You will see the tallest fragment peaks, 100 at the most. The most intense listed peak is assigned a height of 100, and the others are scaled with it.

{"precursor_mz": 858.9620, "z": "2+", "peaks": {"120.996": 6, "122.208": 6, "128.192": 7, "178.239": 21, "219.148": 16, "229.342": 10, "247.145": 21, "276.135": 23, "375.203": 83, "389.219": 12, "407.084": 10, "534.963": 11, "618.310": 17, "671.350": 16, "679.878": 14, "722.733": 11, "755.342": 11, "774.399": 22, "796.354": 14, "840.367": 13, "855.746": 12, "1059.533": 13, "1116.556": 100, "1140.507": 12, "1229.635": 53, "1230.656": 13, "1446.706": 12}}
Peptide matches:
  VFQLLGGVEGVNDELK (confidence 90%)
PTMs: none
Cleavages seen: 7 of 15
Source protein: Protein PTCD3 homolog, mitochondrial-like (LOC113508484, A0A7E5X4M0)
Residues: 167-182
Neutral mass: 1715.909 Da
Peak labels: {"y11": 1116.556, "b3": 375.203, "y12": 1229.635, "internal FQ": 276.135, "y7": 774.399, "b2": 247.145, "y5": 618.310, "a2": 219.148, "y10": 1059.533, "internal FQL": 389.219}

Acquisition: Species in the dataset: Spodoptera frugiperda and Trichoplusia ni. The sample: strain: High Five; material: cells; extract: tryptic peptides, high pH reversed-phase prefractionated; method: MaxQuant Andromeda peak list, HCD FTMS. Proteins were subjected to digestion with trypsin. Charge deconvolution was applied to those fragments whose charge was readable.